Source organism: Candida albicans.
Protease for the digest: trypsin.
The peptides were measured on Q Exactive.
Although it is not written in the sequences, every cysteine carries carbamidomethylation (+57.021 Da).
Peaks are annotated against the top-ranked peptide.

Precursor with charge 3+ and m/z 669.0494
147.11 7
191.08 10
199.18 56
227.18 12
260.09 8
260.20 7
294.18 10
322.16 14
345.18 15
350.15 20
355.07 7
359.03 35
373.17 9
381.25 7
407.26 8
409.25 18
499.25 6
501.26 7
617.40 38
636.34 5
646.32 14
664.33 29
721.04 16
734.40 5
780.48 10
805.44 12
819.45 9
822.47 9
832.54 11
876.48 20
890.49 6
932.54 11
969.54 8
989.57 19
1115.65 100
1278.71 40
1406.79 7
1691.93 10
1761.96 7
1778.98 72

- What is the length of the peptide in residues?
  18 amino acid residues.

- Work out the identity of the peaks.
  1115.65 = y_10 | 1778.98 = y_16 | 199.18 = a_2 | 1278.71 = y_11 | 617.40 = y_5 | 227.18 = b_2 | 832.54 = y_7 | 1691.93 = y_15 | 294.18 = y_2 | 373.17 = internal ISN[Deamidated]G | 969.54 = b_9-18 | 407.26 = y_3 | 260.09 = internal SN[Deamidated]G | 1406.79 = y_12 | 1761.96 = y_16-17 | 147.11 = y_1 | 890.49 = b_8 | 499.25 = internal PADSK | 734.40 = b_14-18^2

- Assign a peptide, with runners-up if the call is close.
  LISN[Deamidated]GIKYPADSKPILFK, probability 0.90

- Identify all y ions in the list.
  y1, y2, y3, y5, y7, y10, y11, y12, y15 and y16.

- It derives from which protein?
  Cytochrome c peroxidase, mitochondrial (CCP1, Q5AEN1), residues 341 to 358.

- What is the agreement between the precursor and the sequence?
  The calculated m/z comes out at 669.0505, for an error of -1.6 ppm.